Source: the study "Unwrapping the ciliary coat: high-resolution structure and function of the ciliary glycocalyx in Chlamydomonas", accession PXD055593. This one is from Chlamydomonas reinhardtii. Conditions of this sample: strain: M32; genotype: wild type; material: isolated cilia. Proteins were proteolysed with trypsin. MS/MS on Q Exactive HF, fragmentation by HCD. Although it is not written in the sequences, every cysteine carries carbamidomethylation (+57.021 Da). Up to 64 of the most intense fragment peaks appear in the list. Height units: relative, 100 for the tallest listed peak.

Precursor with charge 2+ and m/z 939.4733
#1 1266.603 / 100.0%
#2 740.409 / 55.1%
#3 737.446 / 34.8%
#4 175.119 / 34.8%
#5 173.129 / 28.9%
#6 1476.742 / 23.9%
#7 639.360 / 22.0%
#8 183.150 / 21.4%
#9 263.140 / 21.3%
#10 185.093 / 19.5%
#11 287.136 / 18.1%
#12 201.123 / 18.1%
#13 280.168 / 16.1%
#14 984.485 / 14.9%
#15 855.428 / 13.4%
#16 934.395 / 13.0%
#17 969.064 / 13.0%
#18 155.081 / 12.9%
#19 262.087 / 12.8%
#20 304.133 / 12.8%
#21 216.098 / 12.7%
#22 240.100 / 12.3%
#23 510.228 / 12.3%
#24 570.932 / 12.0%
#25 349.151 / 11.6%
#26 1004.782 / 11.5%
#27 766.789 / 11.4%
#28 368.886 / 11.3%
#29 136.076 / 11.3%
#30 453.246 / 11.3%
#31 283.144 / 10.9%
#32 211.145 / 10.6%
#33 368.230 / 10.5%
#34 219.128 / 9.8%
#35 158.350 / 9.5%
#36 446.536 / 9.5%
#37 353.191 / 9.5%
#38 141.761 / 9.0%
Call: SLGGSPLPGQEDTGGPPVGR
Conf.: strong, 90%
PTMs: none | Formula: C79H128N24O29 | Calculated mass: 1876.9279 Da | Error: +2.2 ppm | Intensity explained: 55% | Cleavages seen: 8 of 19 | From protein: Uncharacterized protein (CHLRE_12g489250v5, A0A2K3D268) | Residues: 174-193 | Organism: Chlamydomonas reinhardtii | Observed mass: 1876.932 Da | Residues whose order the peaks leave open: S1-L2, G3-S5, P6-L7, P8-Q10, G14-G19
Peak labels:
- y1, 175.119
- y7, 639.360
- y8, 740.409
- y9, 855.428
- y10, 984.485
- y13, 1266.603
- y15, 1476.742
- b2, 201.123
- a2, 173.129
- int PG, 155.081
- int PL-CO, 183.150
- int SP, 185.093
- int PL, 211.145
- int TGG, 216.098